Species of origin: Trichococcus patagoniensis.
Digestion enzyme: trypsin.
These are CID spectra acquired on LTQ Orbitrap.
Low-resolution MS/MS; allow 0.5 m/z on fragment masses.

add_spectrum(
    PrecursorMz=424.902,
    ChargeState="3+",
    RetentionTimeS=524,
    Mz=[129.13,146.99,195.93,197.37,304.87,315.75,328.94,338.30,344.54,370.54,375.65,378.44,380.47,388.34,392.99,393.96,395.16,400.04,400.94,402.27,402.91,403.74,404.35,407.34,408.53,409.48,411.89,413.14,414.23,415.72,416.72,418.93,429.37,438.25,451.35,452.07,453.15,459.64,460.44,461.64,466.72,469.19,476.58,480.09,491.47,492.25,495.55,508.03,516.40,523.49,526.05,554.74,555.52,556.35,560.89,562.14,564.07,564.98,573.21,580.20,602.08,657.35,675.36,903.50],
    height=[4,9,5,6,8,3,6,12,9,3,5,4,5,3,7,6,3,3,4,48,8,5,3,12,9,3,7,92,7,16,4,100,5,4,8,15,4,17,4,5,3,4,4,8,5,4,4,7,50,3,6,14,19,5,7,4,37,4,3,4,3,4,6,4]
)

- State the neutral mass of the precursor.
  By the relation M = (m/z − 1.00728) × 3, M is 1271.684 Da.

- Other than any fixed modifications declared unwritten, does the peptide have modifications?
  Nope.

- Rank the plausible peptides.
  QILDKNEREK, 0.99

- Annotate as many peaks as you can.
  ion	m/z
y1	146.99
y5^2+ or b3-NH3	338.30
y8^3+	344.54
y6^2+	402.27
parent-H2O^3+	418.93
b4-H2O	452.07
y7^2+	459.64
y8^2+	516.40
b9-H2O^2+	554.74
b9^2+	564.07
y5	675.36

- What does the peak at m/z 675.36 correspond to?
  m/z 675.36 is identified as y5, representing the last 5 residues (NEREK), charge 1+.

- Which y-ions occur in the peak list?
  y1, y5, y6, y7 and y8.

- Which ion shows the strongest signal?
  m/z 418.93 corresponds to parent-H2O^3+, i.e. the whole peptide after loss of water.